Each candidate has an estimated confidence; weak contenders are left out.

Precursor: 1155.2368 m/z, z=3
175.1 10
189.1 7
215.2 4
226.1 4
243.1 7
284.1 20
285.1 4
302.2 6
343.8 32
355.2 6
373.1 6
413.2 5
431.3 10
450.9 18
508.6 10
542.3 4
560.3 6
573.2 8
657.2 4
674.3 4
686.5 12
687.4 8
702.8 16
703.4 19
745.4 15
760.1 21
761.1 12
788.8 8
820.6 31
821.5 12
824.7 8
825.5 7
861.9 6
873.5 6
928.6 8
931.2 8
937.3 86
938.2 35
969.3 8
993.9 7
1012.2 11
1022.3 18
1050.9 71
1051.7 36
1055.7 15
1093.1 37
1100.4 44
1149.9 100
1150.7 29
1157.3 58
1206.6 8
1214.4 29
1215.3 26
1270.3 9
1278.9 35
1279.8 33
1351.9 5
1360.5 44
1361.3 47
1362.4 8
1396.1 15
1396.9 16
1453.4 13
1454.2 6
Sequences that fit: {"STLEENAYEDIVGGLPKENPYEDVDLKNRR": "99%"}
Formula: C149H235N41O54; Error: -0.5 ppm; Share of listed intensity explained: 48%; Cleavages seen: 20 of 29; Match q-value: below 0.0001; Source protein: DENN domain-containing protein 2B (Dennd2b, Q924W7); Taxon: Mus musculus; Observed mass: 3462.689 Da
Peak assignments: 937.3 (y15++), 1050.9 (y18++), 1100.4 (y19++), 1360.5 (y23++), 1278.9 (y22++), 343.8 (y5++), 1214.4 (y21++), 760.1 (y12++), 284.1 (b3-H2O+), 450.9 (y7++), 1022.3 (y17++), 702.8 (y11++), 1396.1 (y24++), 745.4 (b7+), 686.5 (y5+), 1012.2 (y26+++), 508.6 (y8++), 431.3 (b4+), 175.1 (y1+), 824.7 (y13++), 969.3 (y25+++), 993.9 (y16++), 189.1 (b2+), 302.2 (b3+), 560.3 (b5+), 373.1 (b7++), 413.2 (b4-H2O+), 657.2 (b6-NH3+), 674.3 (b6+), 542.3 (b5-H2O+)

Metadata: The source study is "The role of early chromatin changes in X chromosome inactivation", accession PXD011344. Organism(s): Mus musculus. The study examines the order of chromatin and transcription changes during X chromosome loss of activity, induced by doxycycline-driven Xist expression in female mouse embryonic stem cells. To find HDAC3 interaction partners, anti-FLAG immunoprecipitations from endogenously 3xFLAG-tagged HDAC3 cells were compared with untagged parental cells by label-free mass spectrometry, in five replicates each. Nuclear extracts, anti-FLAG M2 magnetic bead IP, on-bead trypsin/LysC digestion, C18 StageTip desalting; nano-LC on 50 cm C18 column, 100 min gradient, Orbitrap Fusion with HCD fragmentation and ion trap MS2; label-free quantification. The sample: strain: TX1072 female embryonic stem cell line or derived clone; material: embryonic stem cell nuclear extract; extract: anti-FLAG immunoprecipitation, on-bead digest. Digested with trypsin. Tandem mass spectra were obtained on Orbitrap Fusion by means of HCD fragmentation. Fragment tolerance: 0.5 m/z.